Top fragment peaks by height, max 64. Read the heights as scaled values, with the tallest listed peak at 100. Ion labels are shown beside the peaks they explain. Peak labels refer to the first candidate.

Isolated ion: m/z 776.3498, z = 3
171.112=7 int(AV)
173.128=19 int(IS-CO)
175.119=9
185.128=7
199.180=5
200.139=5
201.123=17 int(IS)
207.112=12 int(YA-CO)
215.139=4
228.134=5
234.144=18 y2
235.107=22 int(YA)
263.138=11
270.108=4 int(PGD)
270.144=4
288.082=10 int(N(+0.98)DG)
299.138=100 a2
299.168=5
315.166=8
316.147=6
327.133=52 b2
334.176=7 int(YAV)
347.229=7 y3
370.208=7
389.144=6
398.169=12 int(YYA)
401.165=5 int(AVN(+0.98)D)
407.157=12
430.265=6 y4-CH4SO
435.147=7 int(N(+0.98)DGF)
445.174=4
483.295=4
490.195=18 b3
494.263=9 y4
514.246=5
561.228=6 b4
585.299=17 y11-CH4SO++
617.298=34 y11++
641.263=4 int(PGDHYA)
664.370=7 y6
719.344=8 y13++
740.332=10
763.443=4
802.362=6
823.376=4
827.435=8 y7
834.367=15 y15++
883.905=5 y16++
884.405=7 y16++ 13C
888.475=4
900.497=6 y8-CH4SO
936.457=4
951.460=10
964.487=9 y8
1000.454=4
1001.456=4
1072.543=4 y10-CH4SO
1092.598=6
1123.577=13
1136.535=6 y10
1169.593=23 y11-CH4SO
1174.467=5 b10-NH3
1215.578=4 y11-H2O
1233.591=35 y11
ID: YYYAVN(+0.98)DGFPGDHYAVM(+15.99)ISK (confidence 95%)
Molecular formula: C108H147N23O33S; Monoisotopic mass: 2326.0252 Da; Error: +1.0 ppm; Intensity explained: 75%; Cleavages seen: 13 of 19

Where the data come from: The sample was digested using trypsin. Data were collected with HCD fragmentation on Q Exactive Plus.